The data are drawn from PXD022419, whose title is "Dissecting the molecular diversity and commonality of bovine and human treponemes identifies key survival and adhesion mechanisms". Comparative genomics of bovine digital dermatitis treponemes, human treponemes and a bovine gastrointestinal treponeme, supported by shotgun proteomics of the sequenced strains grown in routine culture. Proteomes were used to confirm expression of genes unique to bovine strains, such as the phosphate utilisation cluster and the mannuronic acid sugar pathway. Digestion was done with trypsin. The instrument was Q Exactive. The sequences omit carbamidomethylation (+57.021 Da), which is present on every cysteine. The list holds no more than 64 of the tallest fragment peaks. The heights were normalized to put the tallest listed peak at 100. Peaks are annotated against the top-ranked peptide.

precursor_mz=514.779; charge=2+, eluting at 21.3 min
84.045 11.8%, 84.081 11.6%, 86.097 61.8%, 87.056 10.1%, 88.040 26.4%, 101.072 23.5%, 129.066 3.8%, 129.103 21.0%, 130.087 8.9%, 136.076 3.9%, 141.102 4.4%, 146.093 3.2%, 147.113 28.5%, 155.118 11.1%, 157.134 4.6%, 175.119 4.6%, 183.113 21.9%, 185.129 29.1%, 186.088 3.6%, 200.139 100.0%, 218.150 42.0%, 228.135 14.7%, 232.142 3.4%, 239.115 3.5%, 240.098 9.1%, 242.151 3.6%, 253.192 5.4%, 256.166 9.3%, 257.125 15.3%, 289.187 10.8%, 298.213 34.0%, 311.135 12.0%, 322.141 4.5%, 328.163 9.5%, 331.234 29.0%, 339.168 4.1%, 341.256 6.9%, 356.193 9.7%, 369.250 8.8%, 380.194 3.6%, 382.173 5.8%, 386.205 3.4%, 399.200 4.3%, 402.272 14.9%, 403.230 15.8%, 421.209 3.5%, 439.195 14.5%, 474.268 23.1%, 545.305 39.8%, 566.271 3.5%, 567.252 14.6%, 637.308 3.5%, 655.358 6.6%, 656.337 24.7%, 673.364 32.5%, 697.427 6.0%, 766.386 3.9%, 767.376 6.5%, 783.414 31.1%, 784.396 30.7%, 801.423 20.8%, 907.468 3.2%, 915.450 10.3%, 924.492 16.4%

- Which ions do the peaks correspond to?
  immonium Q-NH3 = 84.045, immonium K-NH3 = 84.081, immonium L/I = 86.097, a1 = 87.056, immonium Q = 101.072, y1-H2O = 129.103, y1-NH3 = 130.087, y1 = 147.113, internal AN = 186.088, a2 = 200.139, y2 = 218.150, b2 = 228.135, internal LQ = 242.151, internal QQ = 257.125, y3 = 289.187, internal QQA = 328.163, b3-NH3 = 339.168, b3 = 356.193, y4-NH3 = 386.205, internal QQAA = 399.200, y4 = 403.230, y5 = 474.268, y6 = 545.305, y7-NH3 = 656.337, y7 = 673.364, y8-NH3 = 784.396, y8 = 801.423

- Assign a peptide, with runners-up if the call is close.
  NLQQAANAAK
Match probability: 0.99